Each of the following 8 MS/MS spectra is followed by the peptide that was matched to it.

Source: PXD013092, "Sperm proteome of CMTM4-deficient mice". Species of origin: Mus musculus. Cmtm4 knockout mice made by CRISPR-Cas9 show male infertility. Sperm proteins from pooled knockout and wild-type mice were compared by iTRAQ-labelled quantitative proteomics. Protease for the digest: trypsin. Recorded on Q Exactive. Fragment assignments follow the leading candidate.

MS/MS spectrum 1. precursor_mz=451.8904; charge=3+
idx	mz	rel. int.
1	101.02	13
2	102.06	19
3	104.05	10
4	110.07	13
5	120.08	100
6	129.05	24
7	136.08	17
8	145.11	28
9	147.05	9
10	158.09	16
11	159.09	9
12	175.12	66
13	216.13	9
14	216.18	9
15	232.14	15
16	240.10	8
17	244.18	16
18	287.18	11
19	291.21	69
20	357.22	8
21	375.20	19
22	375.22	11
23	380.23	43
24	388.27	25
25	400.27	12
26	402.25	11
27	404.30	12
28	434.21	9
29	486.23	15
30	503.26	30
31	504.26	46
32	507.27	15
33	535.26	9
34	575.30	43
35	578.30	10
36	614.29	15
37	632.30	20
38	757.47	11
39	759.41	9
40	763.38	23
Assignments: 175.12 -> y(1)+ +R | 375.20 -> y(3)+ +AE | 503.26 -> y(4)+ +Q | 632.30 -> y(5)+ +E | 244.18 -> b(1)+ +[iTRAQ4plex]-V | 375.22 -> b(2)+ +M | 504.26 -> b(3)+ +E | 575.30 -> b(4)+ +A | 158.09 -> y(1)-NH3+ | 486.23 -> y(4)-NH3+ | 614.29 -> y(5)-H2O+ | 216.18 -> a(1)+ | 102.06 -> Imm-E | 104.05 -> Imm-M | 120.08 -> Imm-F | 145.11 -> whole tag
Candidate: [iTRAQ4plex]-VMEAFEQAER
Estimated confidence: firm
PTMs: an iTRAQ 4-plex tag on the N-terminus | Stretches of unproven order: A8-E9

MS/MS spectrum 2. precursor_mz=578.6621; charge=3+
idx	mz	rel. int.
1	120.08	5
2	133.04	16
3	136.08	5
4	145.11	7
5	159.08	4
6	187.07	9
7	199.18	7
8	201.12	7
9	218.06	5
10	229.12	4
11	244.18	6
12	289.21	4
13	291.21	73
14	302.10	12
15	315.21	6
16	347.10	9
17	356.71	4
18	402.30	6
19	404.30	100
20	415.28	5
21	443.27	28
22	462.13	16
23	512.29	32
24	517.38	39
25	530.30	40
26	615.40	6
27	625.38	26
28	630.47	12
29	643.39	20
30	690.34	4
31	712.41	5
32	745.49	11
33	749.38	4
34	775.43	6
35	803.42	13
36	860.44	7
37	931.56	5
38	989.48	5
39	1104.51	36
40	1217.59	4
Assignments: 291.21 -> y(1)+ +K[iTRAQ4plex] | 404.30 -> y(2)+ +I | 517.38 -> y(3)+ +I | 630.47 -> y(4)+ +L | 745.49 -> y(5)+ +D | 931.56 -> y(7)+ +GE | 244.18 -> b(1)+ +[iTRAQ4plex]-V | 315.21 -> b(2)+ +A | 443.27 -> b(3)+ +Q | 530.30 -> b(4)+ +S | 643.39 -> b(5)+ +L | 803.42 -> b(6)+ +C[Carbamidomethyl] | 860.44 -> b(7)+ +G | 989.48 -> b(8)+ +E | 1104.51 -> b(9)+ +D | 1217.59 -> b(10)+ +L | 512.29 -> b(4)-H2O+ | 625.38 -> b(5)-H2O+ | 415.28 -> a(3)+ | 615.40 -> a(5)+ | 775.43 -> a(6)+ | 159.08 -> internal GE-CO | 187.07 -> internal GE | 201.12 -> internal SL | 218.06 -> internal C[Carbamidomethyl]G | 229.12 -> internal DL | 302.10 -> internal GED | 347.10 -> internal C[Carbamidomethyl]GE | 462.13 -> internal C[Carbamidomethyl]GED | 133.04 -> Imm-C(cam) | 145.11 -> whole tag
Candidate: [iTRAQ4plex]-VAQSLC[Carbamidomethyl]GEDLIIK[iTRAQ4plex]
Estimated confidence: firm
PTMs: an iTRAQ 4-plex tag on the N-terminus, carbamidomethylation on C6 and an iTRAQ 4-plex tag on K13 | Stretches of unproven order: none

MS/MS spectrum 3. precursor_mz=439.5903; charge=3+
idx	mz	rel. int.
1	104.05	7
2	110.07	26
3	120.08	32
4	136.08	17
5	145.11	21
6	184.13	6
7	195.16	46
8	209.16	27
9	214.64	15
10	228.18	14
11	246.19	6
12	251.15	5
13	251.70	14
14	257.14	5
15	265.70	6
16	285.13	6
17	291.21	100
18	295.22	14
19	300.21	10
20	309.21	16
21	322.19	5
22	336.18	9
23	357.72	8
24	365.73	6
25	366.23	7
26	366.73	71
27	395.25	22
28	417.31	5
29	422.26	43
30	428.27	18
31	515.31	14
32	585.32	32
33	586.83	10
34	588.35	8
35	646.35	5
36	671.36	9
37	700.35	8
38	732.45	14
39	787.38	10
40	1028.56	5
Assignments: 291.21 -> y(1)+ +K[iTRAQ4plex] | 422.26 -> y(2)+ +M | 585.32 -> y(3)+ +Y | 700.35 -> y(4)+ +D | 787.38 -> y(5)+ +S | 417.31 -> b(1)+ +[iTRAQ4plex]-K[iTRAQ4plex] | 209.16 -> b(1)++ | 265.70 -> b(2)++ +I | 309.21 -> b(3)++ +S | 732.45 -> b(4)+ +D | 366.73 -> b(4)++ | 300.21 -> b(3)-H2O++ | 357.72 -> b(4)-H2O++ | 104.05 -> Imm-M | 136.08 -> Imm-Y | 145.11 -> whole tag
Candidate: [iTRAQ4plex]-K[iTRAQ4plex]ISDYMK[iTRAQ4plex]
Estimated confidence: firm
PTMs: an iTRAQ 4-plex tag on the N-terminus, an iTRAQ 4-plex tag on K1 and an iTRAQ 4-plex tag on K7 | Stretches of unproven order: none

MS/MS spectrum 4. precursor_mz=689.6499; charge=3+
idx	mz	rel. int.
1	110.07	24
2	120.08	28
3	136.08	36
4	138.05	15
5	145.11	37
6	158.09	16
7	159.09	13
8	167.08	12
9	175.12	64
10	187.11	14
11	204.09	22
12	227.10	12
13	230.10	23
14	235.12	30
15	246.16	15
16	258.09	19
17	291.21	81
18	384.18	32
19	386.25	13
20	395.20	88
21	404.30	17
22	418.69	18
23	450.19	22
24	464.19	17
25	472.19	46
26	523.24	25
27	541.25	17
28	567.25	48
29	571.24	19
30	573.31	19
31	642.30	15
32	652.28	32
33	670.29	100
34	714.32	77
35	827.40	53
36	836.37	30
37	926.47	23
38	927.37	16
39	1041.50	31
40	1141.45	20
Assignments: 175.12 -> y(1)+ +R | 395.20 -> y(3)+ +GY | 567.25 -> y(5)+ +GD | 714.32 -> y(6)+ +F | 827.40 -> y(7)+ +L | 926.47 -> y(8)+ +V | 1041.50 -> y(9)+ +D | 541.25 -> b(4)+ | 670.29 -> b(5)+ +E | 384.18 -> b(6)++ +P | 927.37 -> b(7)+ +C[Carbamidomethyl] | 464.19 -> b(7)++ | 571.24 -> b(9)++ +VD | 158.09 -> y(1)-NH3+ | 523.24 -> b(4)-H2O+ | 652.28 -> b(5)-H2O+ | 642.30 -> a(5)+ | 227.10 -> internal EP | 230.10 -> internal PC[Carbamidomethyl]-CO | 258.09 -> internal PC[Carbamidomethyl] | 472.19 -> internal PC[Carbamidomethyl]VD | 110.07 -> Imm-H | 120.08 -> Imm-F | 136.08 -> Imm-Y | 145.11 -> whole tag
Candidate: [iTRAQ4plex]-HDGSEPC[Carbamidomethyl]VDVLFGDGYR
Estimated confidence: firm
PTMs: an iTRAQ 4-plex tag on the N-terminus and carbamidomethylation on C7 | Stretches of unproven order: H1-S4, G13-D14, G15-Y16

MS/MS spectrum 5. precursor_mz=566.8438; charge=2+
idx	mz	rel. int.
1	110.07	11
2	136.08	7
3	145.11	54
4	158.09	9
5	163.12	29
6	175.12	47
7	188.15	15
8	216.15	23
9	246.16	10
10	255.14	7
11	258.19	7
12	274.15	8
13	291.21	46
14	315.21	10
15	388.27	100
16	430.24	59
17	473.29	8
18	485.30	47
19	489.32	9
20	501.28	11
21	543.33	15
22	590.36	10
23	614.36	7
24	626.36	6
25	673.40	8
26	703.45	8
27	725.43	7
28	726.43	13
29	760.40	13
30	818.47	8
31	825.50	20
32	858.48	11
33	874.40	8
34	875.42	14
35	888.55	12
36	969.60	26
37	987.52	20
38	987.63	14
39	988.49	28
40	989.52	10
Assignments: 291.21 -> y(1)+ +K[iTRAQ4plex] | 388.27 -> y(2)+ +P | 489.32 -> y(3)+ +T | 590.36 -> y(4)+ +T | 703.45 -> y(5)+ +I | 818.47 -> y(6)+ +D | 216.15 -> b(1)+ +[iTRAQ4plex]-A | 315.21 -> b(2)+ +V | 430.24 -> b(3)+ +D | 543.33 -> b(4)+ +I | 626.36 -> b(5)-H2O+ | 188.15 -> a(1)+ | 145.11 -> whole tag
Candidate: [iTRAQ4plex]-AVDITTPK[iTRAQ4plex]
Estimated confidence: firm
PTMs: an iTRAQ 4-plex tag on the N-terminus and an iTRAQ 4-plex tag on K8 | Stretches of unproven order: none

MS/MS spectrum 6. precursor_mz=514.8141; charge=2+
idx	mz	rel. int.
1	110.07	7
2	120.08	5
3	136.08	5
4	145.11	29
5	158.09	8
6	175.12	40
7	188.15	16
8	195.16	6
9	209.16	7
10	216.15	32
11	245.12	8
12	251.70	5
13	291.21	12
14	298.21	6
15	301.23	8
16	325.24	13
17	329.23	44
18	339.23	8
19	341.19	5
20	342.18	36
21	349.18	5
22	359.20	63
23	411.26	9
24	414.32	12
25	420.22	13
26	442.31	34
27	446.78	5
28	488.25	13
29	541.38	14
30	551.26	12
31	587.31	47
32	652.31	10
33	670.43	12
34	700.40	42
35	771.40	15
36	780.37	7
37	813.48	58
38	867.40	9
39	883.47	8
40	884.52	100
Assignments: 175.12 -> y(1)+ +R | 359.20 -> y(3)+ +PS | 488.25 -> y(4)+ +E | 587.31 -> y(5)+ +V | 700.40 -> y(6)+ +I | 813.48 -> y(7)+ +L | 216.15 -> b(1)+ +[iTRAQ4plex]-A | 329.23 -> b(2)+ +L | 442.31 -> b(3)+ +I | 541.38 -> b(4)+ +V | 670.43 -> b(5)+ +E | 158.09 -> y(1)-NH3+ | 245.12 -> y(2)-NH3+ | 341.19 -> y(3)-H2O+ | 342.18 -> y(3)-NH3+ | 188.15 -> a(1)+ | 301.23 -> a(2)+ | 414.32 -> a(3)+ | 145.11 -> whole tag
Candidate: [iTRAQ4plex]-ALIVEPSR
Estimated confidence: firm
PTMs: an iTRAQ 4-plex tag on the N-terminus | Stretches of unproven order: P6-S7

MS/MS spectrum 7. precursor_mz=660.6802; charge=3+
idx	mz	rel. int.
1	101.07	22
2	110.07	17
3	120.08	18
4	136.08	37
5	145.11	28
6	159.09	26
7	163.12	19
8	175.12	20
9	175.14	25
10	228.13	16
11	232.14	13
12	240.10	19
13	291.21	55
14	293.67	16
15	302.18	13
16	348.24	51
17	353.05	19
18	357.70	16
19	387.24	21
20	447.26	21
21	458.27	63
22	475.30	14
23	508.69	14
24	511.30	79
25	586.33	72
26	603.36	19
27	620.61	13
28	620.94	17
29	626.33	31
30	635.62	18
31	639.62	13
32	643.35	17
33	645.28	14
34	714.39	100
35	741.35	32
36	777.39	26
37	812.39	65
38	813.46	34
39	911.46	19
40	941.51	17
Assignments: 291.21 -> y(1)+ +K[iTRAQ4plex] | 348.24 -> y(2)+ +G | 511.30 -> y(3)+ +Y | 626.33 -> y(4)+ +D | 741.35 -> y(5)+ +D | 812.39 -> y(6)+ +A | 911.46 -> y(7)+ +V | 387.24 -> b(2)+ +[iTRAQ4plex]-EL | 458.27 -> b(3)+ +A | 586.33 -> b(4)+ +Q | 714.39 -> b(5)+ +Q | 813.46 -> b(6)+ +V | 941.51 -> b(7)+ +Q | 228.13 -> internal QV | 101.07 -> Imm-Q | 136.08 -> Imm-Y | 145.11 -> whole tag
Candidate: [iTRAQ4plex]-ELAQQVQQVADDYGK[iTRAQ4plex]
Estimated confidence: firm
PTMs: an iTRAQ 4-plex tag on the N-terminus and an iTRAQ 4-plex tag on K15 | Stretches of unproven order: E1-L2

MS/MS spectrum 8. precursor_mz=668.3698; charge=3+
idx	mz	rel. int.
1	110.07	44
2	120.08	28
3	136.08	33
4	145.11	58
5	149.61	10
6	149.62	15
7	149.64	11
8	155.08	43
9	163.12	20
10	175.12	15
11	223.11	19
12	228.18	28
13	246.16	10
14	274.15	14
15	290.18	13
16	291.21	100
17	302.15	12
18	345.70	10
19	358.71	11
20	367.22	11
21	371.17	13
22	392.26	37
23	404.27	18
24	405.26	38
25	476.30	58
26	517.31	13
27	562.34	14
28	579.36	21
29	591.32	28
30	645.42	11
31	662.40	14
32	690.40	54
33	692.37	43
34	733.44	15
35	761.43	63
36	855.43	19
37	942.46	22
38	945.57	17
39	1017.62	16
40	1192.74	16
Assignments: 291.21 -> y(1)+ +K[iTRAQ4plex] | 1017.62 -> y(6)+ | 246.16 -> b(1)+ +[iTRAQ4plex]-T | 517.31 -> b(4)+ +SLA | 110.07 -> Imm-H | 145.11 -> whole tag
Candidate: [iTRAQ4plex]-TSLAMNSHPEDLK[iTRAQ4plex]K[iTRAQ4plex]
Estimated confidence: good
PTMs: an iTRAQ 4-plex tag on the N-terminus, an iTRAQ 4-plex tag on K13 and an iTRAQ 4-plex tag on K14 | Stretches of unproven order: S2-A4, M5-H8, P9-K13